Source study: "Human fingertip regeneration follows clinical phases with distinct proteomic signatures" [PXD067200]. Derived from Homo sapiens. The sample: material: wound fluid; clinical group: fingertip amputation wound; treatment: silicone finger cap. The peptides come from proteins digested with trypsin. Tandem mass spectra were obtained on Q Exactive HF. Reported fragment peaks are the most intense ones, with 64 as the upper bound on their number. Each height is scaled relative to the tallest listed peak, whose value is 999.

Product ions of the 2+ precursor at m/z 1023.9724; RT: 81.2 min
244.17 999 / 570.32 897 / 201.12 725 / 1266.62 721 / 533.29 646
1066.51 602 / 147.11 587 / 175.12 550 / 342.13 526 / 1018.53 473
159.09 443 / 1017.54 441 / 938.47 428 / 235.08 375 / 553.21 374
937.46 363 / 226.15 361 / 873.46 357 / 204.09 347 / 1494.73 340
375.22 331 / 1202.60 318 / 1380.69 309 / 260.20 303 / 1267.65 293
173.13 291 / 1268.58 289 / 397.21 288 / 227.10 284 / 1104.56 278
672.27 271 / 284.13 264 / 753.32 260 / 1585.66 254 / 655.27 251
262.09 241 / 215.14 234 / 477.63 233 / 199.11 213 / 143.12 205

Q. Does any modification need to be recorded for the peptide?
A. Yes, it bears oxidation on M1 and oxidation on M12.

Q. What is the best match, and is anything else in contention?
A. M[+15.9949]SGNFDLSIEGM[+15.9949]SISADLK
Estimated probability: 99%
Alternative assignments: none in contention

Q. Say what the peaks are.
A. 147.11: y1 +K; 260.20: y2 +L; 375.22: y3 +D; 533.29: y5 +SA; 937.46: y9; 1066.51: y10 +E; 1266.62: y12 +SI; 1494.73: y14 +DL; 235.08: b2 +M[+15.9949]S; 553.21: b5 +GNF; 873.46: y9-CH4SO; 938.47: y9 M+1

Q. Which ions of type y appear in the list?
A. y1, y2, y3, y5, y9, y10, y12 and y14.

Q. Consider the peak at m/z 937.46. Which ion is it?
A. That's y9 at m/z 937.46, in other words the last 9 residues (GMSISADLK), charge 1+.